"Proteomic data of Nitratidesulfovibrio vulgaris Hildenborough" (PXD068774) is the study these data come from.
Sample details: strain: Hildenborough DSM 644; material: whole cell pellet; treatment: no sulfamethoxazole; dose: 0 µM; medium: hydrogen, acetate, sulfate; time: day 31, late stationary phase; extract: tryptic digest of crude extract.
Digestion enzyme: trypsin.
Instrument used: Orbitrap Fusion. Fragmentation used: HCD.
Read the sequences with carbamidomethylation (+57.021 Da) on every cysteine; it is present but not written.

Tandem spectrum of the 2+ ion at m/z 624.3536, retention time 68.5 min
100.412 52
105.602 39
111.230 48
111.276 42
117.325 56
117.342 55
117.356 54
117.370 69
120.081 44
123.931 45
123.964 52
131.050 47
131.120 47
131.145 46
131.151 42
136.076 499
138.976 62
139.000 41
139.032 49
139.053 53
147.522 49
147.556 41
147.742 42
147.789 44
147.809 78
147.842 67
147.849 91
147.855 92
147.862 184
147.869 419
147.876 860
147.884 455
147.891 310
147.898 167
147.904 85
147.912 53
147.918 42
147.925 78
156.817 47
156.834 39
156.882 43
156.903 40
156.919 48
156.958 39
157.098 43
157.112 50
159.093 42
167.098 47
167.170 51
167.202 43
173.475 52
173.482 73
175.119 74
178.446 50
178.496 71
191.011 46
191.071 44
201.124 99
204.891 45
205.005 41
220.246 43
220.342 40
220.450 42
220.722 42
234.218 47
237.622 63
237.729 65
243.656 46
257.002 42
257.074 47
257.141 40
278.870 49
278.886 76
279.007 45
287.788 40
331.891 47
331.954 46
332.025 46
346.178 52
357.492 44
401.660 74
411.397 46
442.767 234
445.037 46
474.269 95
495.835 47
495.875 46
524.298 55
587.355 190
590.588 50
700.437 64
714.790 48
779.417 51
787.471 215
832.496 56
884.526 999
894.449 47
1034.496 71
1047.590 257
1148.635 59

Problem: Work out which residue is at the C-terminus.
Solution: Arginine, i.e. R.

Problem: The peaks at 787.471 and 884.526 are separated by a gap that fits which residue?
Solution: The spacing of 97.055 matches proline (P), whose residue mass is 97.053.

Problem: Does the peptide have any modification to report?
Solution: Nope.

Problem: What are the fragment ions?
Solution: 136.076: imm Y, 175.119: y1, 201.124: b2, 346.178: b3-H2O, 442.767: y8++, 474.269: y4, 524.298: y9++, 587.355: y5, 700.437: y6, 787.471: y7, 884.526: y8, 1047.590: y9, 1148.635: y10

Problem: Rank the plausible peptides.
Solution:
  VTYPSLLGIER (prob. 0.99)

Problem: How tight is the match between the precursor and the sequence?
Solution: With a calculated m/z of 624.3533, the error comes to +0.4 ppm.

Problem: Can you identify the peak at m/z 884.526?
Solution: Assignment for m/z 884.526: y8, i.e. the last 8 residues (PSLLGIER), charge 1+.

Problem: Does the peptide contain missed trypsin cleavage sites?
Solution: Missed cleavages: none.